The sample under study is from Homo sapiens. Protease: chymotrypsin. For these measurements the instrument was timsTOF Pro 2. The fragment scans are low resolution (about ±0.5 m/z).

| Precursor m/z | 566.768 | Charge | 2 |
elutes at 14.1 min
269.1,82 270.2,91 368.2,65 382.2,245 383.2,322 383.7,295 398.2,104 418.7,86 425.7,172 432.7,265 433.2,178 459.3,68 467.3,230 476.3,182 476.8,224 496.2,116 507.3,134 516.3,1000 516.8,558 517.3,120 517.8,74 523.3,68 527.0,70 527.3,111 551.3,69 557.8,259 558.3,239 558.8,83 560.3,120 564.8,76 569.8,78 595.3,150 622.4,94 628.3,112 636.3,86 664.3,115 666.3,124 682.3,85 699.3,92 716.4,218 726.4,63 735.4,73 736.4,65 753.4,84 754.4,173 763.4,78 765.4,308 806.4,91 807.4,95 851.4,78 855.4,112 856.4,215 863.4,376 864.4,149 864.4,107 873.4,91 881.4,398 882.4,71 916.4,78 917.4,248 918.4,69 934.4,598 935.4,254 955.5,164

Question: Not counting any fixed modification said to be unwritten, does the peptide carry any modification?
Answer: Negative.

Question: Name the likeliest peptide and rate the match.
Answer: TPAGATEHVSY - 99%

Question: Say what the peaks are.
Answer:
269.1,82 [y2] 270.2,91 [b3] 368.2,65 [y3] 382.2,245 [?] 383.2,322 [b8^2] 383.7,295 [?] 398.2,104 [b5] 418.7,86 [?] 425.7,172 [?] 432.7,265 [?] 433.2,178 [?] 459.3,68 [?] 467.3,230 [?] 476.3,182 [?] 476.8,224 [?] 496.2,116 [?] 507.3,134 [?] 516.3,1000 [y10^2] 516.8,558 [?] 517.3,120 [?] 517.8,74 [?] 523.3,68 [?] 527.0,70 [?] 527.3,111 [?] 551.3,69 [?] 557.8,259 [precursor-18^2] 558.3,239 [?] 558.8,83 [?] 560.3,120 [?] 564.8,76 [?] 569.8,78 [?] 595.3,150 [?] 622.4,94 [?] 628.3,112 [b7] 636.3,86 [?] 664.3,115 [?] 666.3,124 [?] 682.3,85 [?] 699.3,92 [?] 716.4,218 [?] 726.4,63 [?] 735.4,73 [y6] 736.4,65 [?] 753.4,84 [?] 754.4,173 [?] 763.4,78 [?] 765.4,308 [b8] 806.4,91 [y7] 807.4,95 [?] 851.4,78 [?] 855.4,112 [?] 856.4,215 [?] 863.4,376 [y8] 864.4,149 [?] 864.4,107 [?] 873.4,91 [?] 881.4,398 [?] 882.4,71 [?] 916.4,78 [y9-18] 917.4,248 [?] 918.4,69 [?] 934.4,598 [y9] 935.4,254 [y9 13C] 955.5,164 [?]

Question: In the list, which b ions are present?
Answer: b3, b5, b7 and b8.